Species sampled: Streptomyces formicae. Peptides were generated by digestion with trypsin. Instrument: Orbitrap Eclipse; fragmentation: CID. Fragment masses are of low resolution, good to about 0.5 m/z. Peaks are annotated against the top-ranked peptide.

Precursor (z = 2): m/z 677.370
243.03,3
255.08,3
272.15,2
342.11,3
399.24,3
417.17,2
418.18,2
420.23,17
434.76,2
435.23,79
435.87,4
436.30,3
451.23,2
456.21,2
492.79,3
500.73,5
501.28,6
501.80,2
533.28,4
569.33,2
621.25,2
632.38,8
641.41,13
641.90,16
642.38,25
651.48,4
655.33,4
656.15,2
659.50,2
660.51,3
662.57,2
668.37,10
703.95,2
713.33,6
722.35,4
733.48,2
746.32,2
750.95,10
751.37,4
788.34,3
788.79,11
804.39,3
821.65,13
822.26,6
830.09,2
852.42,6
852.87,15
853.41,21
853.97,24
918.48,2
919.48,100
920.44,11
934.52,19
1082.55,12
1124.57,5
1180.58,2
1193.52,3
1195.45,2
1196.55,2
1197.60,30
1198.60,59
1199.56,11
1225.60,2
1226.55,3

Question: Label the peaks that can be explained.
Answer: 272.15 [y2], 435.23 [y3], 722.35 [y6], 934.52 [y8], 420.23 [b1], 533.28 [b2], 632.38 [b3], 733.48 [b4], 919.48 [b6], 1082.55 [b7], 255.08 [y2-NH3], 417.17 [y3-H2O], 418.18 [y3-NH3], 668.37 [precursor-H2O++], 920.44 [b6 isotope]

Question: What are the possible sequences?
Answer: (+304.21)-DLVTADYPR
ID confidence: near certain